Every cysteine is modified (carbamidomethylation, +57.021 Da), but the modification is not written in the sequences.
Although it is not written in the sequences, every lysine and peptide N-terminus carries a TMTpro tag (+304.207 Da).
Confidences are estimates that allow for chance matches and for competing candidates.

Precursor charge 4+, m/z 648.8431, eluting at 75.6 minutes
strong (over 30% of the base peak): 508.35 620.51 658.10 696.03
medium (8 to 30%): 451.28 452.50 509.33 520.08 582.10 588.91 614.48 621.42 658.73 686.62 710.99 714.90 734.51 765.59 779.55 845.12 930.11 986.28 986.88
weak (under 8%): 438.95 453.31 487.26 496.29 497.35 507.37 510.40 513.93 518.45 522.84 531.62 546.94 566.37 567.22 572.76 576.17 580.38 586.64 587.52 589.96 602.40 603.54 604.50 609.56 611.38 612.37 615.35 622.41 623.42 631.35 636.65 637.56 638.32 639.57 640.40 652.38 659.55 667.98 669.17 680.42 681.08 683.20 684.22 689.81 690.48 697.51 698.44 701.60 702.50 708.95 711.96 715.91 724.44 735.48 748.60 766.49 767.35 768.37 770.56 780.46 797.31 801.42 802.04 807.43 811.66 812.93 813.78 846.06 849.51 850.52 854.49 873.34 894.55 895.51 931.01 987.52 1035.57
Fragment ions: y1 at 451.28, y2 at 508.35, b11+++ at 520.08, b12+++ at 582.10, b8++ at 588.91, b13+++ at 620.51, y3 at 621.42, y3 13C at 622.41, b3 at 638.32, b14+++ at 658.10, b10++ at 710.99, y4 at 734.51, y4 13C at 735.48, b4 at 767.35, b4 13C at 768.37, b11++ at 779.55, y11++ at 801.42, y12++ at 845.12, y5 at 849.51, y5 13C at 850.52, b13++ at 930.11, b14++ at 986.88, y6 at 1035.57
Peptide call: FGEEHSANPFHWDLIGK
Probability: 99%
Modifications: only the fixed ones | Formula: C108[13C]14H176N26[15N]4O32 | Mass error: +0.6 ppm | Share of listed intensity explained: 55% | Protein: Retinal-specific phospholipid-transporting ATPase ABCA4 (ABCA4, P78363) | Residues: 1861-1877 | Protein's organism: Homo sapiens | Residues the ladder does not order: F1-E3, A7-N8, P9-F10

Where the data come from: The material is from Homo sapiens. The sample: material: retina (macular punch inferior to fovea); mixed in multiplex: post-mortem interval 12 h and 18 h, 7 donors; fraction: high pH fraction 31% acetonitrile. Digest: trypsin. The instrument in this experiment was Orbitrap Eclipse; ions were fragmented by CID. Fragment m/z values are accurate only to about 0.5.